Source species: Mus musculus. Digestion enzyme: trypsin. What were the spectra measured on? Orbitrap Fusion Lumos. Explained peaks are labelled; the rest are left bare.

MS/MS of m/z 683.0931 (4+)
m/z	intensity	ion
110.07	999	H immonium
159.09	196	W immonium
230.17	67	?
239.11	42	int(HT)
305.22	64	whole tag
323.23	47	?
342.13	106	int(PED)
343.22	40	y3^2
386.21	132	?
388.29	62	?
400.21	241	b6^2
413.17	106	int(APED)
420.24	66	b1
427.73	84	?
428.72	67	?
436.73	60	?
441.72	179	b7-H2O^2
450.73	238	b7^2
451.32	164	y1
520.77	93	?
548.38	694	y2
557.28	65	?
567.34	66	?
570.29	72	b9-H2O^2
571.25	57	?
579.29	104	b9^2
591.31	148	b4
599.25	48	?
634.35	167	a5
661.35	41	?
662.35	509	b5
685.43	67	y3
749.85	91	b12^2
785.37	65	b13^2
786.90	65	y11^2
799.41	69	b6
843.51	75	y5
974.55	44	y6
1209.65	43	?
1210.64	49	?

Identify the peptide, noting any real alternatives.
(tmtpro)-DGGGAHTWAPEDAWMGTHPK(tmtpro)
Assignment confidence: confident
Alternative assignments: none in contention

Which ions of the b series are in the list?
b1, b4, b5, b6, b7, b9, b12 and b13.

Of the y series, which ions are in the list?
y1, y2, y3, y5, y6 and y11.

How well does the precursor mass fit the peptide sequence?
The computed m/z is 683.0901; the error is therefore +4.4 ppm.

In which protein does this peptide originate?
tRNA-splicing endonuclease subunit Sen15 (Tsen15, Q8R3W5), residues 23 to 42.